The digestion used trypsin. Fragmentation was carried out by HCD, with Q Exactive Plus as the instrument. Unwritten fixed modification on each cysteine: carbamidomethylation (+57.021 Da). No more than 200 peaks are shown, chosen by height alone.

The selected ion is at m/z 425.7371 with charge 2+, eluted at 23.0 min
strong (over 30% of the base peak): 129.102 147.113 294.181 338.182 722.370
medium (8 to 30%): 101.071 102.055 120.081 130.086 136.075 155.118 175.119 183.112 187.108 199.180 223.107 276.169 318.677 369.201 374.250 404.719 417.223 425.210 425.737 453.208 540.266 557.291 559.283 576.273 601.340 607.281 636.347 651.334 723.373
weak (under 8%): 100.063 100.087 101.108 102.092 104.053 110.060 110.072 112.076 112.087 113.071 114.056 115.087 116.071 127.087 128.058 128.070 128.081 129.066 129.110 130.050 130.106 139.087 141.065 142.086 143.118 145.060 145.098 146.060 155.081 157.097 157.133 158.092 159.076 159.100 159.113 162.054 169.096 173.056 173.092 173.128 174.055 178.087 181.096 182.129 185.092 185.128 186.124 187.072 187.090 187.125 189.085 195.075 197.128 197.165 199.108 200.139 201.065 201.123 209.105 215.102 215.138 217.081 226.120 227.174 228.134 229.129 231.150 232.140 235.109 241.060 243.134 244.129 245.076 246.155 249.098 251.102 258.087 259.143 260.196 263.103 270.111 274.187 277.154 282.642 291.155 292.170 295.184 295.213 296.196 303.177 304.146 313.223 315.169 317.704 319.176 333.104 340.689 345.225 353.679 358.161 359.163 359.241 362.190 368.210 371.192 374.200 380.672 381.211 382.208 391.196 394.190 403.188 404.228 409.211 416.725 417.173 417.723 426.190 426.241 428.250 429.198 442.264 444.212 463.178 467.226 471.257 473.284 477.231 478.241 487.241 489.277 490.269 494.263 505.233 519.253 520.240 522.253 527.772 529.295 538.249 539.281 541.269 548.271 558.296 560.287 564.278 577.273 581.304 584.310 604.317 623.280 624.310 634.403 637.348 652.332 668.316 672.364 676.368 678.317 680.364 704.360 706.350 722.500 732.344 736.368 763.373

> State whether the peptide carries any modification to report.
None to report.

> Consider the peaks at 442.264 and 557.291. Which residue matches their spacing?
The interval measures 115.027 and matches aspartate (D), residue mass 115.027.

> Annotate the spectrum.
y(1) +K = 147.113 | y(2) +F = 294.181 | y(3) +D = 409.211 | y(4) +E = 538.249 | y(5) +L = 651.334 | y(6) +A = 722.370 | b(2) +KA = 200.139 | b(3) +L = 313.223 | b(4) +E = 442.264 | b(5) +D = 557.291 | b(6) +F = 704.360 | y(1)-H2O = 129.102 | y(1)-NH3 = 130.086 | y(2)-H2O = 276.169 | y(2)-NH3 = 277.154 | y(3)-H2O = 391.196 | y(4)-H2O = 520.240 | b(2)-H2O = 182.129 | b(2)-NH3 = 183.112 | b(3)-H2O = 295.213 | b(3)-NH3 = 296.196 | b(5)-H2O = 539.281 | b(5)-NH3 = 540.266 | a(1) = 101.108 | a(5) = 529.295 | a(6) = 676.368 | precursor-NH3^2 = 417.223 | precursor^2 = 425.737 | int. LED = 358.161 | int. ALED = 429.198 | Imm-E = 102.055 | Imm-F = 120.081 | y(2)+i = 295.184 | int. LED+i = 359.163 | precursor-NH3^2+i = 417.723 | precursor^2+i = 426.241 | b(5)-NH3+i = 541.269 | b(5)+i = 558.296 | y(5)+i = 652.332 | y(6)+i = 723.373

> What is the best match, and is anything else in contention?
KALEDFK
Estimated confidence: very high

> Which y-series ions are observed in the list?
y1, y2, y3, y4, y5 and y6.

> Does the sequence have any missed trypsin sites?
n = 1; after K1.